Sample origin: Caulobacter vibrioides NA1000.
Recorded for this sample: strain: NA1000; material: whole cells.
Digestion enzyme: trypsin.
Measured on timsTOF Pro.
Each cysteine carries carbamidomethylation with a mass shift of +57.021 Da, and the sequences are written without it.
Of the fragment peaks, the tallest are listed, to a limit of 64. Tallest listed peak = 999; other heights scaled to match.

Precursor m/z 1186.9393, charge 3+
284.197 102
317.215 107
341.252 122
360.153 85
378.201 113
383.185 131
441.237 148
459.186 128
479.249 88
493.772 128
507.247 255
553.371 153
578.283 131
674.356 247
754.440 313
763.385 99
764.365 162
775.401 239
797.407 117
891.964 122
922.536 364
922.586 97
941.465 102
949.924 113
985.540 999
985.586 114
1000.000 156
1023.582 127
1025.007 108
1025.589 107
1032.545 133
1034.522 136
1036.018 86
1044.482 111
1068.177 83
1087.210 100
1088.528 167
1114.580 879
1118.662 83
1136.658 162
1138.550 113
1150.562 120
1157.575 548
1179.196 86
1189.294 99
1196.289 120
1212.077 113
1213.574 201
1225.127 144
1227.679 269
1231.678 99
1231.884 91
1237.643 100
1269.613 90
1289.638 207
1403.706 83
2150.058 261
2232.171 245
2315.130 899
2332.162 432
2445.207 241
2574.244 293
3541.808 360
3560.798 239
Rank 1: IILVNSNPATIM[+15.9949]TDPDVADATYIEPITPEMVAK (prob. 90%)
Modified residues: oxidation on M12
Molecular formula: C157H256N36O53S2
Monoisotopic mass: 3557.7885 Da
Intensity explained: 52%
Bond coverage: 12 of 32
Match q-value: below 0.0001
Protein's organism: Caulobacter vibrioides
Peak assignments:
  317.215 y3
  674.356 y6
  775.401 y7
  985.540 y9
  1114.580 y10
  1227.679 y11
  1138.550 y21++
  1212.077 y22++
  553.371 b5
  754.440 b7
  922.536 b9
  1023.582 b10
  1136.658 b11
  2332.162 b22
  2445.207 b23
  2574.244 b24
  1118.662 b11-H2O
  2315.130 b22-NH3
  378.201 int(TYI)
  441.237 int(EPIT)
  507.247 int(TYIE)